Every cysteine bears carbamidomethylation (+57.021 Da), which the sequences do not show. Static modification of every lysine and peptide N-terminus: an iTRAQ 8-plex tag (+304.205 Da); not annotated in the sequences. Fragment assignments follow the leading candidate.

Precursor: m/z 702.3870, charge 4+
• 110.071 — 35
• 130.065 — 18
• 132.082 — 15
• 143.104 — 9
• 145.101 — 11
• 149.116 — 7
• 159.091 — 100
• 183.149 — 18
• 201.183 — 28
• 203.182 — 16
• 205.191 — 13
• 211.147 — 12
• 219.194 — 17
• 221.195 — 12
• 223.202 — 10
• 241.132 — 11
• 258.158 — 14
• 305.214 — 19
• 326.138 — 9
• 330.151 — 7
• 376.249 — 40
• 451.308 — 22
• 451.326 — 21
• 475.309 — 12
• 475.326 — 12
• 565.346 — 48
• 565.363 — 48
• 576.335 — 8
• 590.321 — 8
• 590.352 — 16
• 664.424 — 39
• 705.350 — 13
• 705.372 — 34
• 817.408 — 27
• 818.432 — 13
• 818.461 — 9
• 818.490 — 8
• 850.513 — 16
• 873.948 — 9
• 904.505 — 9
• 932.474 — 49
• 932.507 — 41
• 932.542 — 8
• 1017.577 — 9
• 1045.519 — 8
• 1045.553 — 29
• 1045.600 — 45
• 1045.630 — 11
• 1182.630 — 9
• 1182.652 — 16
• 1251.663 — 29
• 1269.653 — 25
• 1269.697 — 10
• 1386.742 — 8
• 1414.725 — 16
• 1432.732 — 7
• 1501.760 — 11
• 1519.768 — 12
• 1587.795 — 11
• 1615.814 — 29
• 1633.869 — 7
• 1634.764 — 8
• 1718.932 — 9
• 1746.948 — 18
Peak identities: y1 +K 451.326 | y2 +N 565.363 | y3 +V 664.424 | y4 +W 850.513 | b1 +A 376.249 | b2 +V 475.326 | b3 +D 590.352 | b4 +D 705.372 | b5 +L 818.461 | b6 +N 932.507 | b7 +L 1045.600 | b8 +H 1182.652 | b9 +S 1269.653 | b10 +Y 1432.732 | b11 +S 1519.768 | b12++ +N 817.408 | b13++ +L 873.948 | b9-H2O 1251.663 | b10-H2O 1414.725 | b11-H2O 1501.760 | b12-H2O 1615.814 | a6 904.505 | internal LP-CO 183.149 | internal LP 211.147 | immonium H 110.071 | immonium W 159.091 | whole tag 305.214
Plausible peptides:
* AVDDLNLHSYSNLPIWVNK (99%)
Mods: only the fixed ones
Formula: C114[13C]14H200N32[15N]2O36
Calculated monoisotopic mass: 2805.5275 Da
Precursor mass error: -3.1 ppm
Matched intensity: 57%
Cleavages seen: 17 of 18
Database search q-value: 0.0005
Protein: AAA+ ATPase domain-containing protein (DYNC1H1, A0ABI7XU61)
Position in protein: 884-902
Taxon: Felis catus
Neutral mass: 2805.519 Da

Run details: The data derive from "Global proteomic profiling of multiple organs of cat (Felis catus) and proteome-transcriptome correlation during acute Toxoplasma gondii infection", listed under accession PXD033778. Organism: Felis catus. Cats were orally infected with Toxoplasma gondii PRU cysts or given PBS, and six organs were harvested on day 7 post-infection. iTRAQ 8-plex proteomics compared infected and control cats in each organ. The sample: time: 7 days post-infection. The digestion used trypsin. Acquisition was done on TripleTOF 5600.